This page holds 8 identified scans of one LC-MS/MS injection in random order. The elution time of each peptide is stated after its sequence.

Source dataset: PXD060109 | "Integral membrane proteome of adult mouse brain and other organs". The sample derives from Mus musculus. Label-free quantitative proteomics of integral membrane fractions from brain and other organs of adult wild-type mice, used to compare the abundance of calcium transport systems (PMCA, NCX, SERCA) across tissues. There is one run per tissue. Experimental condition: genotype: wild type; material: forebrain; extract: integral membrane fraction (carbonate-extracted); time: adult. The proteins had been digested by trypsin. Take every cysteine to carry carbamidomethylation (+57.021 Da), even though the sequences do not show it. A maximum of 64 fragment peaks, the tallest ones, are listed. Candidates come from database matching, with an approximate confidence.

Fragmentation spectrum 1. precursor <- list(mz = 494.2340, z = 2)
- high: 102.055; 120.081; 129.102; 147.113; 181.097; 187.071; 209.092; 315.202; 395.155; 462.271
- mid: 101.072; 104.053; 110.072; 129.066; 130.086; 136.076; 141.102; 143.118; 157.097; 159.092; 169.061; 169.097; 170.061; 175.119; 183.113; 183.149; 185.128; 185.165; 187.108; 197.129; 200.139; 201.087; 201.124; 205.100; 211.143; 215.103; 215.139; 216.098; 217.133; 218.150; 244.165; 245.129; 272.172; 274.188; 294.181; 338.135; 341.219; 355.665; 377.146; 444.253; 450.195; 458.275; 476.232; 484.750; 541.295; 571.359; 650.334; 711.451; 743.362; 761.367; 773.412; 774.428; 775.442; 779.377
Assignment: (-17.03)-QPEGMFPAK (confidence 99%)
Ion assignments: 147.113 y1; 218.150 y2; 315.202 y3; 462.271 y4; 650.334 y6; 779.377 y7; 209.092 b2; 338.135 b3; 395.155 b4; 129.102 y1-H2O; 130.086 y1-NH3; 200.139 y2-H2O; 201.124 y2-NH3; 761.367 y7-H2O; 377.146 b4-H2O; 181.097 a2; 141.102 int PA-CO; 169.061 int EG-H2O; 169.097 int PA; 187.071 int EG; 217.133 int FP-CO; 245.129 int FP; 101.072 Imm-Q; 102.055 Imm-E; 104.053 Imm-M; 120.081 Imm-F
Recorded at 80.9 min

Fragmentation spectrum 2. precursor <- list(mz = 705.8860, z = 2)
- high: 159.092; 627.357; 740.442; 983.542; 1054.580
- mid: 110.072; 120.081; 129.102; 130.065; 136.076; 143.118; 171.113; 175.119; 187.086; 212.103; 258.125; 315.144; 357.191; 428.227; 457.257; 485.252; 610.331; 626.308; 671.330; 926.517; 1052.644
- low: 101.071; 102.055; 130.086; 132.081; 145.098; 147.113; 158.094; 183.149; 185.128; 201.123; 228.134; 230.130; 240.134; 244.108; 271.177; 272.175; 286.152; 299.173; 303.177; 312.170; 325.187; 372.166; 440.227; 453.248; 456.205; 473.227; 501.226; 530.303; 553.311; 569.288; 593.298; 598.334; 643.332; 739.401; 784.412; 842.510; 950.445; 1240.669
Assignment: GLWAGWIPNIQR (confidence 99%)
Ion assignments: 175.119 y1; 303.177 y2; 530.303 y4; 627.357 y5; 740.442 y6; 926.517 y7; 983.542 y8; 1054.580 y9; 1240.669 y10; 171.113 b2; 357.191 b3; 428.227 b4; 485.252 b5; 671.330 b6; 784.412 b7; 158.094 y1-NH3; 286.152 y2-NH3; 610.331 y5-NH3; 143.118 a2; 457.257 a5; 643.332 a6; 212.103 int PN; 228.134 int NI; 230.130 int WA-CO; 244.108 int GW; 258.125 int WA; 315.144 int WAG; 325.187 int IPN; 453.248 int PNIQ; 501.226 int WAGW; 101.071 Imm-Q; 159.092 Imm-W
Recorded at 131.4 min

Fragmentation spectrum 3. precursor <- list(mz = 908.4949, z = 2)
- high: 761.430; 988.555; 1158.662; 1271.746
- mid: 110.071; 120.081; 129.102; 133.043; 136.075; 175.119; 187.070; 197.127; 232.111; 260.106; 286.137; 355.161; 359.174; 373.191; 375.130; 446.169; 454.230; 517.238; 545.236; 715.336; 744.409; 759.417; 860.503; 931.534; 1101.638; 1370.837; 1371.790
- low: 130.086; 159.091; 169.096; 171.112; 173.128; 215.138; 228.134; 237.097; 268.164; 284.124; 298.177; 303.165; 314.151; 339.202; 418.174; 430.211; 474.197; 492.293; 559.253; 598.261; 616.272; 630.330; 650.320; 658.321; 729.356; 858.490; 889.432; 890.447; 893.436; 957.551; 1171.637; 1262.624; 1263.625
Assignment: ADVCVLGIGAVPATGFLR (confidence 99%)
Ion assignments: 175.119 y1; 492.293 y4; 761.430 y7; 860.503 y8; 931.534 y9; 988.555 y10; 1101.638 y11; 1158.662 y12; 1271.746 y13; 187.070 b2; 286.137 b3; 446.169 b4; 545.236 b5; 658.321 b6; 715.336 b7; 744.409 y7-NH3; 418.174 a4; 630.330 a6; 169.096 int PA; 171.112 int LG; 197.127 int VP; 228.134 int GIG; 232.111 int VC-CO; 260.106 int VC; 268.164 int AVP; 339.202 int AVPA; 359.174 int VCV; 373.191 int CVL; 375.130 int DVC; 430.211 int CVLG; 120.081 Imm-F; 133.043 Imm-C(cam)
Recorded at 132.3 min

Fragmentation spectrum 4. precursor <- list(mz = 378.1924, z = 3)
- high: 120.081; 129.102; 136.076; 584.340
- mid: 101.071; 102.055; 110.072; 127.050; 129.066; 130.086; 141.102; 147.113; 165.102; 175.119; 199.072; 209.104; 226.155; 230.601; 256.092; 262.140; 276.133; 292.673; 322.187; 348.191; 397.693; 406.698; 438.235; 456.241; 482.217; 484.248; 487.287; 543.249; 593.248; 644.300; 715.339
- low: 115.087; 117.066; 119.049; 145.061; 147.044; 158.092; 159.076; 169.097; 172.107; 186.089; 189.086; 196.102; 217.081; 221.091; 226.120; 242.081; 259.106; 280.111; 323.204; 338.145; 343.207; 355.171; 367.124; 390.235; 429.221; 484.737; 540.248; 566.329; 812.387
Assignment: FQGSEPPKDK (confidence 99%)
Ion assignments: 147.113 y1; 262.140 y2; 390.235 y3; 487.287 y4; 584.340 y5; 292.673 y5^2+; 429.221 y8^2+; 276.133 b2; 129.102 y1-H2O; 130.086 y1-NH3; 566.329 y5-H2O; 348.191 y6-H2O^2+; 484.248 y9-H2O^2+; 484.737 y9-NH3^2+; 259.106 b2-NH3; 438.235 int PPKD; 101.071 Imm-Q; 102.055 Imm-E; 120.081 Imm-F
Probably co-isolated: YGTPATSGHDK (3+), giving 221.091 b2; 543.249 y5; 644.300 y6; 715.339 y7; 812.387 y8
Recorded at 21.7 min

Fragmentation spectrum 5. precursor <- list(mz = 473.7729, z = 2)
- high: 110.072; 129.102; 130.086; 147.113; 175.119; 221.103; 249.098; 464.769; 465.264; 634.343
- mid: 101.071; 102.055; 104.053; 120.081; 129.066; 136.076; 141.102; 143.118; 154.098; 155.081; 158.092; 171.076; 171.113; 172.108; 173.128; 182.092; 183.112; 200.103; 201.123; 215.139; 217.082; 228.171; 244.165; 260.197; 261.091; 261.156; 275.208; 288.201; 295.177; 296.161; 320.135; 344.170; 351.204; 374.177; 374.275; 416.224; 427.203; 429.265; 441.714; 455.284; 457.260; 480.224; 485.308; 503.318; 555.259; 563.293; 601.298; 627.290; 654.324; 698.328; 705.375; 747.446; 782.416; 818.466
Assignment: QALMEVKK (confidence 99%)
Ion assignments: 147.113 y1; 275.208 y2; 374.275 y3; 503.318 y4; 747.446 y6; 200.103 b2; 129.102 y1-H2O; 130.086 y1-NH3; 485.308 y4-H2O; 182.092 b2-H2O; 295.177 b3-H2O; 296.161 b3-NH3; 427.203 b4-NH3; 555.259 b5-H2O; 654.324 b6-H2O; 782.416 b7-H2O; 101.071 a1; 172.108 a2; 464.769 p-H2O^2+; 465.264 p-NH3^2+; 374.177 int LME; 102.055 Imm-E; 104.053 Imm-M
Recorded at 35.3 min

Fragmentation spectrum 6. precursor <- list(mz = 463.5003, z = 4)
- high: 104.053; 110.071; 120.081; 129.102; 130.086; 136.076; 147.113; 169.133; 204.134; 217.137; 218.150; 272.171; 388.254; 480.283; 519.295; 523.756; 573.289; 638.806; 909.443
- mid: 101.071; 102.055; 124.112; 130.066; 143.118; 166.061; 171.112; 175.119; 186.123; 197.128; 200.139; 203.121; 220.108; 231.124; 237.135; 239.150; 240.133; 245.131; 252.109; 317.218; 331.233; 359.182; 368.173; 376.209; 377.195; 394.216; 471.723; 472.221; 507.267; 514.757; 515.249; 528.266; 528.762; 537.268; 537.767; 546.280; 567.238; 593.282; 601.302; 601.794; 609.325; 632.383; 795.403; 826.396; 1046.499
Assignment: QKHPDKDLEQLMGIAK (confidence 99%)
Ion assignments: 147.113 y1; 218.150 y2; 331.233 y3; 388.254 y4; 519.295 y5; 632.383 y6; 394.216 b3; 546.280 b9^2+; 129.102 y1-H2O; 130.086 y1-NH3; 200.139 y2-H2O; 239.150 b2-H2O; 240.133 b2-NH3; 120.081 b2-H2O^2+; 376.209 b3-H2O; 377.195 b3-NH3; 237.135 b4-H2O^2+; 537.268 b9-H2O^2+; 537.767 b9-NH3^2+; 601.302 b10-H2O^2+; 601.794 b10-NH3^2+; 101.071 a1; 102.055 Imm-E; 104.053 Imm-M; 110.071 Imm-H
Probably co-isolated: LMVHNWEYLGK (3+), giving 204.134 y2; 245.131 b2; 317.218 y3; 480.283 y4; 609.325 y5; 795.403 y6; 909.443 y7; 1046.499 y8
Recorded at 85.7 min

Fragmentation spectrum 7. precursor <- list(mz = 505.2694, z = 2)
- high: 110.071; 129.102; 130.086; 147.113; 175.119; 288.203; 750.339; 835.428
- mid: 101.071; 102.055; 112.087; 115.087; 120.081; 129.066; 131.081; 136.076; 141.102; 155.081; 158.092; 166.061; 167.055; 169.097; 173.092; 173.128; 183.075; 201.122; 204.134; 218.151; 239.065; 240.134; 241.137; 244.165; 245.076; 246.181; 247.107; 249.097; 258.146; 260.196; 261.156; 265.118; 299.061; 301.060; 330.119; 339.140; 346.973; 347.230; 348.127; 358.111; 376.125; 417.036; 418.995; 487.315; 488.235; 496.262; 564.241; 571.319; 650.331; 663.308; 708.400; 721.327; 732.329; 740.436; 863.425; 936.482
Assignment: YRDEVSLK (confidence 95%)
Ion assignments: 147.113 y1; 260.196 y2; 347.230 y3; 564.241 b4; 663.308 b5; 750.339 b6; 863.425 b7; 129.102 y1-H2O; 130.086 y1-NH3; 732.329 b6-H2O; 835.428 a7; 496.262 p-H2O^2+; 102.055 Imm-E; 112.087 Imm-R-NH3; 136.076 Imm-Y
Recorded at 40.1 min

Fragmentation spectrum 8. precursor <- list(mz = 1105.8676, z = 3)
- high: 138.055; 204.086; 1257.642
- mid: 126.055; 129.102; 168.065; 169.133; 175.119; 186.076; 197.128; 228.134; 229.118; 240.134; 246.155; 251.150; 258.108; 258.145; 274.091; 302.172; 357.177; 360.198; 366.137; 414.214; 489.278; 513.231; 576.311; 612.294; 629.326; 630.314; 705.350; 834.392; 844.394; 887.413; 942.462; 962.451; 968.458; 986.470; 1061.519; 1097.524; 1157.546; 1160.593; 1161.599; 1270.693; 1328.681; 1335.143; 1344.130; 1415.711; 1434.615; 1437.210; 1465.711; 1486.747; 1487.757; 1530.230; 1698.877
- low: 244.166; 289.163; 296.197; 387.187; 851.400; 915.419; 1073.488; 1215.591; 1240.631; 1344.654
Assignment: GTVEGSVQEVQEEKEAEASAPVVQEESSINR (confidence 99%)
Ion assignments: 175.119 y1; 289.163 y2; 489.278 y4; 576.311 y5; 705.350 y6; 834.392 y7; 962.451 y8; 1061.519 y9; 1160.593 y10; 1257.642 y11; 629.326 y11^2+; 1328.681 y12; 1415.711 y13; 1486.747 y14; 258.145 b3; 387.187 b4; 630.314 b7; 887.413 b9; 986.470 b10; 915.419 b17^2+; 1240.631 y11-NH3; 1335.143 y24-NH3^2+; 240.134 b3-H2O; 513.231 b6-H2O; 612.294 b7-H2O; 968.458 b10-H2O; 1097.524 b11-NH3; 169.133 int PV-CO; 197.128 int PV; 228.134 int VQ; 229.118 int VE; 258.108 int QE; 296.197 int PVV; 357.177 int VQE; 1161.599 y10 M+1; 1487.757 y14 M+1
Recorded at 89.0 min